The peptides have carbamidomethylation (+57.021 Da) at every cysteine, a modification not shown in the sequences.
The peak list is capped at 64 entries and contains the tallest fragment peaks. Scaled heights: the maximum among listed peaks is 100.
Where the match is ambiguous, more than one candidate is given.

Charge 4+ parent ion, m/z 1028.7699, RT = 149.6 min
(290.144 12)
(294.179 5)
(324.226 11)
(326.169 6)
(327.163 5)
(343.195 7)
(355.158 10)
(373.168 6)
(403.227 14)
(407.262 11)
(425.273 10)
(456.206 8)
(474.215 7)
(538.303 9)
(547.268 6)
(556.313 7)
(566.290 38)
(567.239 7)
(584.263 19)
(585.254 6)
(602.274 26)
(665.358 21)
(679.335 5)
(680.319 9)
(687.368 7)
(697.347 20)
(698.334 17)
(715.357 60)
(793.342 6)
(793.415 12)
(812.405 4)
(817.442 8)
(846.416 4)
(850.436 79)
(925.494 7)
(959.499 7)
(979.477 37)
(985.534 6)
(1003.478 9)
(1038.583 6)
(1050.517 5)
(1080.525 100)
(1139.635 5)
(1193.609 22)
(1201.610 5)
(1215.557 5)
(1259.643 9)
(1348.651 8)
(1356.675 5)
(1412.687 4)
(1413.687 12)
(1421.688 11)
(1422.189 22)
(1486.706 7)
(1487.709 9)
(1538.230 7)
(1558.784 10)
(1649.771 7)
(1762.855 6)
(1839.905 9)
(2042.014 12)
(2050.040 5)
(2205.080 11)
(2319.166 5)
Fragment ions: 1080.525 = y9+; 850.436 = y7+; 715.357 = b7+; 566.290 = y4+; 979.477 = y8+; 602.274 = b6+; 1193.609 = y10+; 1422.189 = y25++ M+1; 665.358 = y5+; 697.347 = b7-H2O+; 584.263 = b6-H2O+; 698.334 = b7-NH3+; 403.227 = y3+; 1413.687 = y12+; 793.415 = y6+; 290.144 = y2+; 1421.688 = y25++; 324.226 = IPI internal; 425.273 = PILT internal; 355.158 = b4-H2O+; 1839.905 = y16+; 456.206 = b5-H2O+; 556.313 = PILTM internal; 474.215 = b5+; 343.195 = ITQ internal; 925.494 = b9+; 1038.583 = b10+; 373.168 = b4+; 326.169 = IPD internal; 2050.040 = y18+; 1356.675 = y11+; 1412.687 = y25-H2O++; 812.405 = b8+
Possible peptides:
- N(+0.98)GSITQIPILTMPNDDITHPIPDLTGYITEGQVYIDR [probable]
Modifications: deamidation on N1; Precursor error: +1.1 ppm; Backbone bonds with an ion: 21 of 36; Taxon: Sparus aurata; Neutral mass: 4111.050 Da; Order taken from the database: N1-I4, T11-M12, P13-H19, P20-I21, P22-T25, D36-R37

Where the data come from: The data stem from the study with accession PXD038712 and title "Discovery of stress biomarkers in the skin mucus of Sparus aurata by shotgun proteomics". Source species: Sparus aurata. The sample: material: skin mucus; treatment: hypoxia. The protein sample was treated with trypsin for digestion. For these measurements the instrument was Q Exactive.